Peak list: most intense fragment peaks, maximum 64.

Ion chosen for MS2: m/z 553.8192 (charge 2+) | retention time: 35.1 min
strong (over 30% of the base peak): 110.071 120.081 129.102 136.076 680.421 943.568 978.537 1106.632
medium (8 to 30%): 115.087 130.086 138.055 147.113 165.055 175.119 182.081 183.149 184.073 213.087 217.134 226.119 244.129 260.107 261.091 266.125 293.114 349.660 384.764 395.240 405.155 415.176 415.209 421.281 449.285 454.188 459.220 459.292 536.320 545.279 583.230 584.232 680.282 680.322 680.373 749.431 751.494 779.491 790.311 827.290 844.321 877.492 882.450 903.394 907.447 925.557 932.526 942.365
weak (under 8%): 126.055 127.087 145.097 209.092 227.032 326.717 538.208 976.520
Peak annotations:
ion	m/z
y1 +R	175.119
y4 +FLT	536.320
y6 +NV	749.431
y7 +Q	877.492
y8 +T	978.537
b8	932.526
p	1106.632
imm. F	120.081
Best candidate: KTQNVFLTR [likely] / KTQSILFNR [long shot]

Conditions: The biological material was derived from Homo sapiens. Recorded for this sample: material: lung tumor tissue; clinical group: non-small cell lung carcinoma; extract: MHC class I immunoprecipitation (W6/32), eluted peptides. These peptides were analyzed without prior protease digestion. Acquisition was done on orbitrap.